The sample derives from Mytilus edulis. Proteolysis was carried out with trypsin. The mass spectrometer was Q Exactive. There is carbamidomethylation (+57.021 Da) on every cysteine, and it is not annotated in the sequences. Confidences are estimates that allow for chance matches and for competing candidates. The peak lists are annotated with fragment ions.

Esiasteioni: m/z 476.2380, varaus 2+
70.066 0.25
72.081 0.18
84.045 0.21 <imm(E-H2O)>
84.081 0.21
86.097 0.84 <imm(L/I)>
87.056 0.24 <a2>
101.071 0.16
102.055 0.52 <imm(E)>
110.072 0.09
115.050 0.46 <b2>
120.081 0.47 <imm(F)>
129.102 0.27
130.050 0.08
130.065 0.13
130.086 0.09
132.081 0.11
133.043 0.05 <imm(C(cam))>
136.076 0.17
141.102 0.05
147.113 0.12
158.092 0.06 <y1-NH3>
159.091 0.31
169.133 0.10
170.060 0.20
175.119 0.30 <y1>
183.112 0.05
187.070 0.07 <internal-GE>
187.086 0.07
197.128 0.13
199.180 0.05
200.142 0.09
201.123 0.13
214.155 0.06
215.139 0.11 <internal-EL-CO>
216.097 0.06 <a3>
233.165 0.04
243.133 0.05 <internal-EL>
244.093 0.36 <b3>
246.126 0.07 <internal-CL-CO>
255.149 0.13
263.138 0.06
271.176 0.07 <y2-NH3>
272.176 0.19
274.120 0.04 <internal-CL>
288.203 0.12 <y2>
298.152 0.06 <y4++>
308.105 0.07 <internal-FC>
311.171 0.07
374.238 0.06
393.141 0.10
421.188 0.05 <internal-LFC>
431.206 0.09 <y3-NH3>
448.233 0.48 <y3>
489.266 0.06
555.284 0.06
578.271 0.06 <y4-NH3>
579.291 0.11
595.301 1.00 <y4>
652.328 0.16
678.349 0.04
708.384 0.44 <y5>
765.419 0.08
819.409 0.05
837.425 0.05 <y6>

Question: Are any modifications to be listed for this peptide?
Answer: No, nothing to report.

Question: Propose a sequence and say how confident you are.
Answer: GGELFCLR 0.99